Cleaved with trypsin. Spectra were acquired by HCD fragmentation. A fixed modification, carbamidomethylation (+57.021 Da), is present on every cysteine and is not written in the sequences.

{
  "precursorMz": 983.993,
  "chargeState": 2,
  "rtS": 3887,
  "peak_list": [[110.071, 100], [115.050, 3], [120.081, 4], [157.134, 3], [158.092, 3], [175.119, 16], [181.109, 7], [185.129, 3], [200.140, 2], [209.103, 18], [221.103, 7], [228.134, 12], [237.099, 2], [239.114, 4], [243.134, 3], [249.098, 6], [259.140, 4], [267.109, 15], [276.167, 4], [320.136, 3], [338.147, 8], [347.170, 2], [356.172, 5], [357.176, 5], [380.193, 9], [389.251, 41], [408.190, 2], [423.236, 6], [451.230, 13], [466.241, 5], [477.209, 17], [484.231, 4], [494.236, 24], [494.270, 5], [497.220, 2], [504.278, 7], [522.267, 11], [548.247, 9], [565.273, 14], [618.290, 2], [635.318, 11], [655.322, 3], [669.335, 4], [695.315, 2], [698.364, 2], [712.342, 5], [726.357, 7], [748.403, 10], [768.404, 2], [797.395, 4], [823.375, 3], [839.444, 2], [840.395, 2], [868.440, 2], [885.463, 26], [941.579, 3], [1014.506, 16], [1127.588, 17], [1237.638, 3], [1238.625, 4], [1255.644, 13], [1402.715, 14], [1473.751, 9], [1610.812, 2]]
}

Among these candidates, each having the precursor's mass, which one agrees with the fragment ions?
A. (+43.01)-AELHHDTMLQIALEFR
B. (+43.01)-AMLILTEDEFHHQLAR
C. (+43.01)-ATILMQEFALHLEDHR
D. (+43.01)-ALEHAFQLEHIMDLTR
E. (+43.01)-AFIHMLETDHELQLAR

The answer is D.

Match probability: 0.99
Peak identities: 110.071 [imm H], 115.050 [b(1)], 120.081 [imm F], 158.092 [y(1)-NH3], 175.119 [y(1)], 181.109 [int(HA-CO)], 200.140 [a(2)], 209.103 [int(HA)], 228.134 [b(2)], 239.114 [int(EH-CO)], 243.134 [int(LE)], 249.098 [int(EH-H2O)], 259.140 [y(2)-NH3], 267.109 [int(EH)], 276.167 [y(2)], 320.136 [int(EHA-H2O)], 338.147 [int(EHA)], 347.170 [int(AFQ)], 356.172 [int(HAF)], 357.176 [b(3)], 380.193 [int(LEH)], 389.251 [y(3)], 451.230 [int(LEHA)], 466.241 [a(4)], 484.231 [int(HAFQ)], 494.236 [b(4)], 497.220 [int(HIMD)], 504.278 [y(4)], 565.273 [b(5)], 618.290 [y(5)-NH3], 635.318 [y(5)], 712.342 [b(6)], 748.403 [y(6)], 797.395 [y(13)-NH3++], 823.375 [b(7)-NH3], 840.395 [b(7)], 868.440 [y(7)-NH3], 885.463 [y(7)], 1014.506 [y(8)], 1127.588 [y(9)], 1237.638 [y(10)-H2O], 1238.625 [y(10)-NH3], 1255.644 [y(10)], 1402.715 [y(11)], 1473.751 [y(12)], 1610.812 [y(13)]